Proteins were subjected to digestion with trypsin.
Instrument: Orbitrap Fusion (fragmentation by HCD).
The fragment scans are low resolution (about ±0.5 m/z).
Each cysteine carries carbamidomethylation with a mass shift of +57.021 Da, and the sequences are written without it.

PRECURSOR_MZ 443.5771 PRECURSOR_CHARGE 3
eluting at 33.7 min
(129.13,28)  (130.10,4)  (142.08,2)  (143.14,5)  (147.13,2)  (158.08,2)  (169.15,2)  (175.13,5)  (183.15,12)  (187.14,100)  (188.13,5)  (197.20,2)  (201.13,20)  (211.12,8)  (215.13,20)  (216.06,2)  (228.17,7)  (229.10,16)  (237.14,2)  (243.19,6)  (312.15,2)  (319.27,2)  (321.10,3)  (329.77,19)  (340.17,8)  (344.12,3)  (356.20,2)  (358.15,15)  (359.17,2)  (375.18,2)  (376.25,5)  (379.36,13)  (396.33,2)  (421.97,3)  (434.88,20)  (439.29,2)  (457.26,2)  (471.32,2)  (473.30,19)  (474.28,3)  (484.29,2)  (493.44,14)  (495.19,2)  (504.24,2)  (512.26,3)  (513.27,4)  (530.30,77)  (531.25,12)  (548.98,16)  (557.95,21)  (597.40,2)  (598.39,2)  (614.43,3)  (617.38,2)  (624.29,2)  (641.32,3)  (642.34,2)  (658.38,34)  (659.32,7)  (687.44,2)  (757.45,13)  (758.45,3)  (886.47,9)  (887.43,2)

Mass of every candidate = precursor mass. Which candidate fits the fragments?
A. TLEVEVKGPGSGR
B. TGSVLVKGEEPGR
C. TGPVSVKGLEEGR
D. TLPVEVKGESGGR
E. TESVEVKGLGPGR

Answer: A
Totals of matched b and y ions: 18 for A, 3 for B, 5 for C, 8 for D and 4 for E.

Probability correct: 0.99
Annotation:
- 187.14: a2
- 530.30: y6
- 658.38: y7
- 557.95: y11(2+)
- 434.88: y9-H2O(2+)
- 215.13: b2
- 473.30: y5
- 329.77: y7(2+)
- 358.15: y4-H2O
- 493.44: y10(2+)
- 379.36: y8(2+)
- 757.45: y8
- 531.25: y6 13C
- 886.47: y9
- 659.32: y7 13C
- 175.13: y1
- 376.25: y4
- 513.27: y6-NH3
- 614.43: y12(2+)
- 344.12: b3
- 512.26: y6-H2O
- 758.45: y8 13C
- 474.28: y5 13C
- 641.32: y7-NH3
- 887.43: y9 13C
- 158.08: y1-NH3
- 359.17: y4-H2O 13C